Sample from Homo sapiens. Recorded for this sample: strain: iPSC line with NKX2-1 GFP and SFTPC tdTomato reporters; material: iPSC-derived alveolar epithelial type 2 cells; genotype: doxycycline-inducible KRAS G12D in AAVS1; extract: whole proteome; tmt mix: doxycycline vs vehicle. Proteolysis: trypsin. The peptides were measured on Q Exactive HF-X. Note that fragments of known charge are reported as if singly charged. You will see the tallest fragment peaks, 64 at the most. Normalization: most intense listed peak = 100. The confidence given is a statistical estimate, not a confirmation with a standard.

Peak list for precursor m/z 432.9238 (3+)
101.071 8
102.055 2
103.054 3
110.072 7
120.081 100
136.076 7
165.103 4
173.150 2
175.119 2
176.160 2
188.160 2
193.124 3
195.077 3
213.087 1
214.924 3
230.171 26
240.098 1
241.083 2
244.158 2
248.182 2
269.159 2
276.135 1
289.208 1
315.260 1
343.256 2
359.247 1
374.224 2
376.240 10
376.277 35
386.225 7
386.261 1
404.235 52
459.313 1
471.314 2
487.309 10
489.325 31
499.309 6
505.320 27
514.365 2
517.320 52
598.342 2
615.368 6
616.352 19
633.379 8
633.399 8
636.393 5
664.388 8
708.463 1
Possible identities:
  (+229.16)-SSLFQEK(+229.16) (prob. 0.95)
PTMs: a TMT 6/10/11-plex tag on the N-terminus and a TMT 6/10/11-plex tag on K7
Theoretical neutral mass: 1295.7491 Da
Intensity explained: 86%
Backbone bonds with an ion: 5 of 6
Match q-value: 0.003
Source protein: Egl nine homolog 1 (EGLN1, Q9GZT9)
Observed mass: 1295.750 Da
Fragment assignments:
101.071 8 imm Q
102.055 2 imm E
103.054 3 ?
110.072 7 ?
120.081 100 imm F
136.076 7 ?
165.103 4 ?
173.150 2 ?
175.119 2 ?
176.160 2 ?
188.160 2 ?
193.124 3 ?
195.077 3 ?
213.087 1 ?
214.924 3 ?
230.171 26 intact tag
240.098 1 ?
241.083 2 ?
244.158 2 y2-H2O++
248.182 2 ?
269.159 2 ?
276.135 1 FQ internal
289.208 1 a1
315.260 1 ?
343.256 2 ?
359.247 1 y1-NH3
374.224 2 ?
376.240 10 a2
376.277 35 y1
386.225 7 b2-H2O
386.261 1 ?
404.235 52 b2
459.313 1 ?
471.314 2 ?
487.309 10 y2-H2O
489.325 31 a3
499.309 6 b3-H2O
505.320 27 y2
514.365 2 ?
517.320 52 b3
598.342 2 ?
615.368 6 y3-H2O
616.352 19 y3-NH3
633.379 8 y3
633.399 8 ?
636.393 5 a4
664.388 8 b4
708.463 1 ?